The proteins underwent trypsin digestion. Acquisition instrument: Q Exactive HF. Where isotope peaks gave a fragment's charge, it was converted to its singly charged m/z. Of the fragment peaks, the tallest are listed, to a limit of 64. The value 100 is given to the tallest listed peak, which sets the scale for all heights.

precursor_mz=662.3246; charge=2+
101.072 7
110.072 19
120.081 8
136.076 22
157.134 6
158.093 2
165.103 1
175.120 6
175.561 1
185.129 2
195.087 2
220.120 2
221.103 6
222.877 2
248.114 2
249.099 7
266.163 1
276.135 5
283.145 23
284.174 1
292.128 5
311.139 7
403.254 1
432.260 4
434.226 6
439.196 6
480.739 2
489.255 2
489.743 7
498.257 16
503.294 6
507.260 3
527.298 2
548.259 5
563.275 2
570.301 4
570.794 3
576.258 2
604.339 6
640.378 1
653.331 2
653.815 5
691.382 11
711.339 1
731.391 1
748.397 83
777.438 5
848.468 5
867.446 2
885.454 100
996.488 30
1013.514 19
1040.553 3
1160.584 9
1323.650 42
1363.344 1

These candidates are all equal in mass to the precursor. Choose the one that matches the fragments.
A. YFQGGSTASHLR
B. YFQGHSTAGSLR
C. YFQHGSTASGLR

C, peptide YFQHGSTASGLR.

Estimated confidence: 99%
Annotation: 101.072 -> Imm-Q, 110.072 -> Imm-H, 120.081 -> Imm-F, 136.076 -> Imm-Y, 158.093 -> y1-NH3, 175.120 -> y1, 195.087 -> int HG, 276.135 -> int FQ, 283.145 -> a2, 311.139 -> b2, 432.260 -> y4, 434.226 -> y9-H2O++, 439.196 -> b3, 498.257 -> y10-H2O++, 503.294 -> y5, 507.260 -> y10++, 548.259 -> a4, 576.258 -> b4, 604.339 -> y6, 653.815 -> prec-NH3++, 691.382 -> y7, 748.397 -> y8, 867.446 -> y9-H2O, 885.454 -> y9, 996.488 -> y10-NH3, 1013.514 -> y10, 1160.584 -> y11, 1323.650 -> prec